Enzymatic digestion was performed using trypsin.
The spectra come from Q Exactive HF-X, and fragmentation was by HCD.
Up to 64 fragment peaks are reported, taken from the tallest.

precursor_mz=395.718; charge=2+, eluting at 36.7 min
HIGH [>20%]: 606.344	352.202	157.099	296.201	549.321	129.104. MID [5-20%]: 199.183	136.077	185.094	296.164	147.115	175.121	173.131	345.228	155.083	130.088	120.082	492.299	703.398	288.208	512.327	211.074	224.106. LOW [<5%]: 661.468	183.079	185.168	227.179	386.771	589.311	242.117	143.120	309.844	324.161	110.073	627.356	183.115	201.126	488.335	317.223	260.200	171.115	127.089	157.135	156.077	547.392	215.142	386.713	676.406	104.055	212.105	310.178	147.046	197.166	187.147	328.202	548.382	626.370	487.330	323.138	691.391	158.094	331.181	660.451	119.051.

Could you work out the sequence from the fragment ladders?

Given a precursor m/z of 395.718 and a charge of 2+, the neutral mass equals 789.421 Da.

y ladder, starting at 19.018 for water plus a proton, read from the C-terminus:
y1 175.121: +156.103 = R
y2 288.208: +113.087 = L/I
y3 345.228: +57.020 = G
y4 492.299: +147.071 = F
y5 549.321: +57.022 = G
y6 606.344: +57.023 = G
y7 703.398: +97.054 = P
The whole peptide (MH+) lies 87.03 above the last y ion, matching S

The b-ion series, read from the N-terminus, with a start of 1.007 (one proton):
b2 185.094: +184.087 = a gap, perhaps P + S
b3 242.117: +57.023 = G

Assigned peptide SPGGFGIR, theoretical mass 789.413 Da. The steps do not tell L from I, so the letters chosen there are not shown by the ladders.

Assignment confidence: almost certain, 99%
Peaks accounted for: 606.344 -> y6, 352.202 -> y7(2+), 157.099 -> a2, 549.321 -> y5, 185.094 -> b2, 175.121 -> y1, 345.228 -> y3, 155.083 -> internal PG, 120.082 -> imm F, 492.299 -> y4, 703.398 -> y7, 288.208 -> y2, 224.106 -> b3-H2O, 242.117 -> b3, 143.120 -> internal GI-CO, 171.115 -> internal GI, 127.089 -> internal PG-CO, 386.713 -> precursor-H2O(2+), 212.105 -> internal PGG, 328.202 -> y3-NH3, 158.094 -> y1-NH3